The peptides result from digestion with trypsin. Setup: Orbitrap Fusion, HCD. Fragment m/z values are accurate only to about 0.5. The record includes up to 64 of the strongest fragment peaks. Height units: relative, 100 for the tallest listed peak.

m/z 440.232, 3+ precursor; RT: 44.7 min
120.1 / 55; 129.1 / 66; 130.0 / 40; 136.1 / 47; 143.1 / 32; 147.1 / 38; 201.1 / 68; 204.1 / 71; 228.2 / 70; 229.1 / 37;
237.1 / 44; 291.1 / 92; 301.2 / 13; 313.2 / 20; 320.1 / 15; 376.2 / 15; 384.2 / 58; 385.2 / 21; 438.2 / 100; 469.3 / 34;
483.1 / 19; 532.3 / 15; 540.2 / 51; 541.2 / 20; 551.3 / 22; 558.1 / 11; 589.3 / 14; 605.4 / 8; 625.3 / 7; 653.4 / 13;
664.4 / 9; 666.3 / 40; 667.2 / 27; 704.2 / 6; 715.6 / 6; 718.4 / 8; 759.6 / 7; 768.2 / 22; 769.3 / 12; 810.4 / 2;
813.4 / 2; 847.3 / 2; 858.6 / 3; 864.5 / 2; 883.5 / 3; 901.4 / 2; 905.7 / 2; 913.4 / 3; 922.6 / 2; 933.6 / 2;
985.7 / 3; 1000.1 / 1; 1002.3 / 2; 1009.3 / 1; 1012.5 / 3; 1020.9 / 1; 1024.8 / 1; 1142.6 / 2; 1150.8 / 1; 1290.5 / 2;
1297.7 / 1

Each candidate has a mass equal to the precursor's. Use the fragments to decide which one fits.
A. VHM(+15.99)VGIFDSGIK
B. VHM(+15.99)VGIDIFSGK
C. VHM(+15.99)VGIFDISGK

B; VHM(+15.99)VGIDIFSGK. Totals of matched b and y ions: 8 for A, 14 for B and 10 for C.

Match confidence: 99%
Assigned peaks:
mz,ion
120.1,immonium F
129.1,y1-H2O
147.1,y1
204.1,y2
237.1,b2
291.1,y3
384.2,b3
385.2,b3 M+1
438.2,y4
483.1,b4
540.2,b5
541.2,b5 M+1
551.3,y5
558.1,b10(2+)
625.3,a6
653.4,b6
666.3,y6
768.2,b7
769.3,b7 M+1